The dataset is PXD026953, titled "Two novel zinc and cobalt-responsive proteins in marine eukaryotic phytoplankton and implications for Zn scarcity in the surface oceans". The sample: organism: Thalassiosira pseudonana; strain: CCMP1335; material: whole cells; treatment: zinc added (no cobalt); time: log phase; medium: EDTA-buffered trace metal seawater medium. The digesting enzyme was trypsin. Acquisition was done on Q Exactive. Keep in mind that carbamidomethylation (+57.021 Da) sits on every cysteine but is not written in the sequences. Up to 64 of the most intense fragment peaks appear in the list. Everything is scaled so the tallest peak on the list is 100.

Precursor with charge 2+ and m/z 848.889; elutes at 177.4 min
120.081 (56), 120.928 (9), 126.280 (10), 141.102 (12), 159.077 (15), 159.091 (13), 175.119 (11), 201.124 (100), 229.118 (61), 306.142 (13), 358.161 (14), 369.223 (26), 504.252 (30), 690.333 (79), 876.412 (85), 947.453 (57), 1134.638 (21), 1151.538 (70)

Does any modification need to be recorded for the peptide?
Negative.

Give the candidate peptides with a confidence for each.
DIESTGFAWWSGNAR
Reliability: 99%

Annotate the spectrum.
120.081 [imm F], 159.077 [internal TG], 159.091 [imm W], 175.119 [y1], 201.124 [a2], 229.118 [b2], 306.142 [internal TGF], 358.161 [b3], 504.252 [y5], 690.333 [y6], 876.412 [y7], 947.453 [y8], 1151.538 [y10]